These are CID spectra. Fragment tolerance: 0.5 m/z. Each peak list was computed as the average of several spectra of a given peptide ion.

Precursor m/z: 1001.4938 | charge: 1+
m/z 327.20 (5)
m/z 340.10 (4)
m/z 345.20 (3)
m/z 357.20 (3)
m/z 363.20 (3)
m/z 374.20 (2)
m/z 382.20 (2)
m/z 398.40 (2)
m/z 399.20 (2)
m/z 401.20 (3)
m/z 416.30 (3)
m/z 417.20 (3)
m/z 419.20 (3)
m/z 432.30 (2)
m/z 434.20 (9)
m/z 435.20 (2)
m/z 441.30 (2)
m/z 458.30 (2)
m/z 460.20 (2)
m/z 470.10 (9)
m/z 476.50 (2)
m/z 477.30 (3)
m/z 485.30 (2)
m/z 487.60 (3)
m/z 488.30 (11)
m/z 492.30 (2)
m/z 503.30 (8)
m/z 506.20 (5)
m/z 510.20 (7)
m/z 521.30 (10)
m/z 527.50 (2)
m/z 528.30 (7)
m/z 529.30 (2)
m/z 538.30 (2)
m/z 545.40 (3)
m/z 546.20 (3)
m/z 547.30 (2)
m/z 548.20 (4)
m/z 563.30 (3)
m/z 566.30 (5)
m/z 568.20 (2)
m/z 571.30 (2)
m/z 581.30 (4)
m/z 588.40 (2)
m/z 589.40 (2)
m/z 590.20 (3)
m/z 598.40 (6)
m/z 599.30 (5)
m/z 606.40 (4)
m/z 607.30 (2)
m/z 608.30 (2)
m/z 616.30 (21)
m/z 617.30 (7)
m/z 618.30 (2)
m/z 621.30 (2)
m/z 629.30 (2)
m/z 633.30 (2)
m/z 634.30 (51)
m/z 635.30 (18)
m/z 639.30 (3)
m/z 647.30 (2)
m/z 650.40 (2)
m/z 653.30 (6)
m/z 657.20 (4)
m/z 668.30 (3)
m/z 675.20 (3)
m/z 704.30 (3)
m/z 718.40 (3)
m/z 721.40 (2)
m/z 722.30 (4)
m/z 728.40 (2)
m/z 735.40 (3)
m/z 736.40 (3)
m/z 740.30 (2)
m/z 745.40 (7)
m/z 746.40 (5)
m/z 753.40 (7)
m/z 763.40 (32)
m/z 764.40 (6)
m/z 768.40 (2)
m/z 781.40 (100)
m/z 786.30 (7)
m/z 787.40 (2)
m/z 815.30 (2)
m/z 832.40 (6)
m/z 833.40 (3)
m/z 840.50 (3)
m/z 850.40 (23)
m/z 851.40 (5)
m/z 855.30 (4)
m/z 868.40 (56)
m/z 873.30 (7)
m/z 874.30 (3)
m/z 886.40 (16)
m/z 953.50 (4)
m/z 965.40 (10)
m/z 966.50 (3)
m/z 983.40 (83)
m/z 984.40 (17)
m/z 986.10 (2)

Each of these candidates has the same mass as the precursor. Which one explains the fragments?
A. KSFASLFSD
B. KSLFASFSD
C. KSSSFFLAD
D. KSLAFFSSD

Choice A, KSFASLFSD.

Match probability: 99%
Peak labels:
m/z 434.20: b4
m/z 521.30: b5
m/z 634.30: b6
m/z 781.40: b7
m/z 868.40: b8
m/z 616.30: b6-H2O
m/z 763.40: b7-H2O
m/z 850.40: b8-H2O
m/z 983.40: parent-H2O
m/z 435.20: b4 iso1
m/z 617.30: b6-H2O iso1
m/z 635.30: b6 iso1
m/z 764.40: b7-H2O iso1
m/z 851.40: b8-H2O iso1